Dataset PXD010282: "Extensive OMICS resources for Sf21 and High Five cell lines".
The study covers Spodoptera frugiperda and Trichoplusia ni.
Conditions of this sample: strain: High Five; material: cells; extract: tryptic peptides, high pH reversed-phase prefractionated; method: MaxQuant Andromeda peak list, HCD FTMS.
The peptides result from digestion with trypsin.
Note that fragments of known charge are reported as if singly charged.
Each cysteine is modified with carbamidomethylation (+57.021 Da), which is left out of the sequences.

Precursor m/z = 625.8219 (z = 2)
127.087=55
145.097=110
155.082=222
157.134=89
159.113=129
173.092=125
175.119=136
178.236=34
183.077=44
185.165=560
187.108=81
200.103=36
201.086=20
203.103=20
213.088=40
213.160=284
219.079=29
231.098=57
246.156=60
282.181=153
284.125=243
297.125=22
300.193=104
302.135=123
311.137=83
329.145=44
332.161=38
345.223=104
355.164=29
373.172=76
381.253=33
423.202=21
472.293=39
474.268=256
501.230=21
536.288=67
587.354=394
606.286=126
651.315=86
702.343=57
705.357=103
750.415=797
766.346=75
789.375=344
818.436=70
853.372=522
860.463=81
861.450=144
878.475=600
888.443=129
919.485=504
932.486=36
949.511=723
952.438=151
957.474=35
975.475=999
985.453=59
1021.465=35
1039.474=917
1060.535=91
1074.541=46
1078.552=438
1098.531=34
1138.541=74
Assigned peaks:
a2+ 145.10
b2-H2O+ 155.08
b2+ 173.09
y1+ 175.12
internal EA-H2O 183.08
internal AQ 200.10
internal EA 201.09
internal TE-CO 203.10
internal TE-H2O 213.09
internal TE 231.10
y2+ 246.16
b3-H2O+ 284.13
b3+ 302.14
internal EAQ-H2O 311.14
internal EAQ 329.15
y3+ 345.22
b4-H2O+ 355.16
b4+ 373.17
y4+ 474.27
b5+ 501.23
y5+ 587.35
y6+ 750.42
y7-H2O+ 860.46
y7-NH3+ 861.45
y7+ 878.48
y8-NH3+ 932.49
y8+ 949.51
y9-H2O+ 1060.54
y9+ 1078.55
Likeliest peptide: ATEAQYLEVAR
Match confidence: almost certain
Modified residues: none; Molecular formula: C54H87N15O19; Precursor mass error: -0.8 ppm; Explained intensity: 46%; Cleavages seen: 9 of 10; Measured neutral mass: 1249.629 Da